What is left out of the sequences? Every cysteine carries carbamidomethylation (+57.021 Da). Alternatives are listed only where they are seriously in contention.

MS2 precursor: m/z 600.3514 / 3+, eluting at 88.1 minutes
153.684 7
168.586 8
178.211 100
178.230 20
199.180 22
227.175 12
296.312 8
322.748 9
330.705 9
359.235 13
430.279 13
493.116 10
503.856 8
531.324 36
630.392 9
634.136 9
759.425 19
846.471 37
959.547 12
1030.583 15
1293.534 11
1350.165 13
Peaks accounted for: y3 +ALR = 359.235 | y4 +A = 430.279 | y5 +T = 531.324 | y6 +V = 630.392 | y7 +E = 759.425 | y8 +S = 846.471 | y9 +L = 959.547 | y10 +A = 1030.583 | b2 +IL = 227.175 | a2 = 199.180
Candidate peptides:
1) ILTAK[+114.0429]QALSEVTAALR	almost certain
Mods: a diglycine remnant of ubiquitin on K5; Calculated mass: 1798.0312 Da; Mass error: +0.6 ppm; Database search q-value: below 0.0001; From protein: Stromal interaction molecule 1 (STIM1, Q13586); Species: Homo sapiens

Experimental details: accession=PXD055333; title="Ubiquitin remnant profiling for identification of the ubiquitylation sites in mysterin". The sample is from Homo sapiens. The sample: strain: HEK293T; material: cells; genotype: mysterin RING finger mutant (H4014N) overexpression; extract: K-ε-GG ubiquitin remnant peptide enrichment. Protein cleavage by trypsin. Fragmentation: HCD; instrument: Orbitrap Fusion Lumos.